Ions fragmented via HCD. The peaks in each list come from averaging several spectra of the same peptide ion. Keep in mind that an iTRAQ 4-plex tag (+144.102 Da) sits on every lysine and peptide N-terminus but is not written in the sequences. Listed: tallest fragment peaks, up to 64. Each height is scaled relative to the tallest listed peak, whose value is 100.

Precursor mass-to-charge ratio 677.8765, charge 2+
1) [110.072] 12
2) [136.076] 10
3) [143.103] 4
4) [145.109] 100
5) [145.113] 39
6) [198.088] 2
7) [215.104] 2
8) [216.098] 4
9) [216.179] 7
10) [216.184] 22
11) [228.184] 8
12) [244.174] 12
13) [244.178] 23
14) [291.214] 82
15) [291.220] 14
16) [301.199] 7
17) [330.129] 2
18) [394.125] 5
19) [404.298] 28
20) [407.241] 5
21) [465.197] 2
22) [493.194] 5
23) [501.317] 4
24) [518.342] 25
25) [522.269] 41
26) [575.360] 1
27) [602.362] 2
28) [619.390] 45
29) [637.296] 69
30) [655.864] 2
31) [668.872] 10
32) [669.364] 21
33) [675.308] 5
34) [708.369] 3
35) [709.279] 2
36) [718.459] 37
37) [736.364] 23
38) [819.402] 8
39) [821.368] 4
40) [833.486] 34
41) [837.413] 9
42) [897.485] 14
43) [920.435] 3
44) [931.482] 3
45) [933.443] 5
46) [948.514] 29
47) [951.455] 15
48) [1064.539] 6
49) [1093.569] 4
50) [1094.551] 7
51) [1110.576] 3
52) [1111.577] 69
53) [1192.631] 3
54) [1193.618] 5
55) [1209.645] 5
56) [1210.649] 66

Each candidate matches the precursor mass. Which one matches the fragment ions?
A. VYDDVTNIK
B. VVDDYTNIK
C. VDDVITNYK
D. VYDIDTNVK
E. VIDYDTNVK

VYDDVTNIK, labeled A. A count of matched b and y ions gives 16 for A, 11 for B, 5 for C, 8 for D and 4 for E.

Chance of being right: 0.99
Assigned peaks: {"immonium Y": 136.076, "tag ion": 145.109, "internal TN-H2O": 198.088, "internal DV": 215.104, "internal TN": 216.098, "a_1": 216.184, "b_1": 244.178, "y_1": 291.214, "internal DDV": 330.129, "internal YDD": 394.125, "y_2": 404.298, "b_2": 407.241, "internal YDDV": 493.194, "y_3-NH3": 501.317, "y_3": 518.342, "b_3": 522.269, "y_4-NH3": 602.362, "y_4": 619.390, "b_4": 637.296, "parent-H2O^2": 668.872, "parent-NH3^2": 669.364, "a_5": 708.369, "y_5": 718.459, "b_5": 736.364, "b_6-H2O": 819.402, "y_6": 833.486, "b_6": 837.413, "y_7-NH3": 931.482, "b_7-H2O": 933.443, "y_7": 948.514, "b_7": 951.455, "b_8": 1064.539, "y_8-H2O": 1093.569, "y_8-NH3": 1094.551, "y_8": 1111.577}